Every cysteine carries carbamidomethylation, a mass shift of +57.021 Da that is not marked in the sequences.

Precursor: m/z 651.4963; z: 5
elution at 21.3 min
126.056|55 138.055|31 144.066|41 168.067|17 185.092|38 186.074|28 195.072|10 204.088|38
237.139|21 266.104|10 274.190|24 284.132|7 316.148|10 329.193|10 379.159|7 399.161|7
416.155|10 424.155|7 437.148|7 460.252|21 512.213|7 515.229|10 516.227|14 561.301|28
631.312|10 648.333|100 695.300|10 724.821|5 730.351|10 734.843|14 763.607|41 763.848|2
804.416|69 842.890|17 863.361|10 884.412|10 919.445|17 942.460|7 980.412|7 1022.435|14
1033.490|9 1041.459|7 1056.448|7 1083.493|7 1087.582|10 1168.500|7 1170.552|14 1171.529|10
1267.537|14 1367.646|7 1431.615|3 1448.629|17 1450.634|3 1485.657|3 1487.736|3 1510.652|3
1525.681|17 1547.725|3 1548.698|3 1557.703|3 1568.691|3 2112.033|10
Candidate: DPADNSHTTTQVVHVYDHNDGVSTGEVR, carrying O-linked sugar of composition HexNAc1 (+203.079 Da) at an undetermined site
P(correct): 90%
Close rivals: nothing close
Precursor neutral mass: 3252.445 Da
Peak labels: {"648.33": "y6", "804.42": "y8", "144.07": "HexNAc fragment oxonium", "185.09": "a2", "204.09": "HexNAc oxonium", "138.06": "HexNAc fragment oxonium", "186.07": "HexNAc-H2O oxonium", "561.30": "y5", "274.19": "y2", "460.25": "y4", "168.07": "HexNAc-2H2O oxonium", "842.89": "y15^2", "1448.63": "y13", "1525.68": "Y0^2", "919.45": "y9", "1022.44": "b10-H2O", "1170.55": "y11", "1267.54": "b12", "416.16": "int. YDH", "515.23": "int. HVYD", "631.31": "y6-NH3", "2112.03": "y19", "1033.49": "y10", "424.16": "int. HNDG", "512.21": "b10-NH3^2", "1168.50": "b11", "724.82": "y13^2", "1431.62": "y13-NH3", "1485.66": "b14-H2O", "1547.73": "y14"}

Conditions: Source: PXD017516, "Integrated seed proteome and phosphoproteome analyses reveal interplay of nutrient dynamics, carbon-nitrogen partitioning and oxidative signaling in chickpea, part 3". Sample species: Cicer arietinum. Phosphoproteome study of chickpea seeds across three sequential developmental phases (nutrient synthesis, accumulation and utilization), spanning the photoheterotrophic developing seed to mature and germinating seeds. TiO2-enriched phosphopeptides from each phase were analysed in triplicate. Experimental condition: material: seed; extract: TiO2 phosphopeptide enrichment. Proteolysis: trypsin. Which instrument? TripleTOF 6600.